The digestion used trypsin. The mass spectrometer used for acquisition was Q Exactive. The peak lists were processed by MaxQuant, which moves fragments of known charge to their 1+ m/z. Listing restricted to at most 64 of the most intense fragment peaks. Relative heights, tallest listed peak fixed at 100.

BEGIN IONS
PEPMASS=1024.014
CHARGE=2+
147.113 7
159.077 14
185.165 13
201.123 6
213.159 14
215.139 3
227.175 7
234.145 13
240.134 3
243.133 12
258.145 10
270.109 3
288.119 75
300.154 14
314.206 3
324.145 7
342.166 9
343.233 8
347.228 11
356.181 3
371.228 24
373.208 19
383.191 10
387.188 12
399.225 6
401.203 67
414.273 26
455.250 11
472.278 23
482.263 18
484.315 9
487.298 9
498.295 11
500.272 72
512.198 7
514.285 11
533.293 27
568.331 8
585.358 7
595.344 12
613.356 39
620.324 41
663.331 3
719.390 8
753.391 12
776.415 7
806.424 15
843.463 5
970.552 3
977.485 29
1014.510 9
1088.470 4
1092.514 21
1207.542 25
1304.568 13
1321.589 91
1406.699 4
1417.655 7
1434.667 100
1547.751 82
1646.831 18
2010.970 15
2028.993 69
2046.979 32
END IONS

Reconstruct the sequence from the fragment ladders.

The precursor's neutral mass is 2046.013 Da, given m/z 1024.014 and charge 2+.

y series (read from the C-terminus; start 19.018, water plus a proton):
y1 147.113: +128.095 = K
y2 234.145: +87.032 = S
y3 347.228: +113.083 = L/I
y ion 533.293: +186.065 = a gap, perhaps W, or A + D, or E + G
y ion 620.324: +87.031 = S
y ion 719.390: +99.066 = V
y ion 806.424: +87.034 = S
y ion 977.485: +171.061 = a gap, perhaps G + N
y ion 1092.514: +115.029 = D
y ion 1207.542: +115.028 = D
y ion 1321.589: +114.047 = N
y ion 1434.667: +113.078 = L/I
y ion 1547.751: +113.084 = L/I
y ion 1646.831: +99.080 = V
Last y ion to whole peptide (MH+): 400.19 = a stretch that the mass alone does not identify

Start at 1.007 (a proton) and follow the b series from the N-terminus:
b2 159.077: +158.070 = a gap, perhaps A + S, or G + T
b3 288.119: +129.042 = E
b4 401.203: +113.084 = L/I
b5 500.272: +99.069 = V
b6 613.356: +113.084 = L/I

The steps fix {158.070}ELVLLNDD{171.061}SVS{186.065}LSK, where a mass stands for residues that they leave open. L stands for leucine or isoleucine, which have the same mass.

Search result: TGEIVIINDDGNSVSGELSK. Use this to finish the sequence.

The gap of 158.070 is TG, calculated 158.069.
The gap of 171.061 is GN, calculated 171.064.
The gap of 186.065 is GE, calculated 186.064.
Calculated mass 2046.012 Da; observed 2046.013 Da.

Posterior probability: 99%
What each peak is: 147.11 (y1); 234.15 (y2); 347.23 (y3); 533.29 (y5); 620.32 (y6); 719.39 (y7); 806.42 (y8); 977.49 (y10); 1092.51 (y11); 1207.54 (y12); 1321.59 (y13); 1434.67 (y14); 1547.75 (y15); 1646.83 (y16); 159.08 (b2); 288.12 (b3); 401.20 (b4); 500.27 (b5); 613.36 (b6); 1304.57 (y13-NH3); 1417.66 (y14-NH3); 270.11 (b3-H2O); 383.19 (b4-H2O); 482.26 (b5-H2O); 595.34 (b6-H2O); 373.21 (a4); 472.28 (a5); 585.36 (a6); 185.17 (internal IV-CO); 201.12 (internal LS); 213.16 (internal IV); 215.14 (internal EI-CO); 227.18 (internal II); 243.13 (internal EI); 300.15 (internal GEI); 387.19 (internal SGEL); 399.23 (internal GEIV)